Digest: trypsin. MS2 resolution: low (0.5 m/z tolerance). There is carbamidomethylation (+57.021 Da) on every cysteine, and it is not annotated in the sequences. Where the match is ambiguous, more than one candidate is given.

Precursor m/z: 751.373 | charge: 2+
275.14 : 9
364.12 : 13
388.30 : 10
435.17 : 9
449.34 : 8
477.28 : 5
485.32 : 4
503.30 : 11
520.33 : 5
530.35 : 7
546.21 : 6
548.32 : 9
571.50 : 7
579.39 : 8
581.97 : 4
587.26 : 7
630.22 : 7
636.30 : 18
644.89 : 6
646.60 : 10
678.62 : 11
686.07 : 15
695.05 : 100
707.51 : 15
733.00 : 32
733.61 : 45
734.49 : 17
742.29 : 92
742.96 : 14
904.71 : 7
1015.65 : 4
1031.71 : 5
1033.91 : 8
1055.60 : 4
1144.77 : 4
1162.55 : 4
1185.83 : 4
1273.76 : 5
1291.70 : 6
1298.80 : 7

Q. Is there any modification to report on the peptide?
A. Modifications to report: none.

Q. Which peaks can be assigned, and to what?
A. y7++ (388.30), y8+ (904.71), y10+ (1162.55), y10++ (581.97), y11+ (1291.70), y11++ (646.60), y12++ (695.05), b9+ (1055.60), b11+ (1298.80), b12++ (678.62), y9-H2O+ (1015.65), y10-H2O+ (1144.77), y11-H2O+ (1273.76), y12-H2O++ (686.07), parent-H2O++ (742.29)

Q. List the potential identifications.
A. IPEEEETQVKDGK
Assignment confidence: 99%

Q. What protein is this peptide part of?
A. Transcription termination/antitermination protein NusG (nusG, P0C1S3), residues 45 to 57.

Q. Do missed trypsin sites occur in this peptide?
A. Cleavage did not occur after K10; the total is 1.

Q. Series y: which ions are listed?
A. y7, y8, y10, y11 and y12.

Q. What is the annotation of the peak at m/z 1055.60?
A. m/z 1055.60 is due to b9+, that is, the first 9 residues (IPEEEETQV), charge 1+.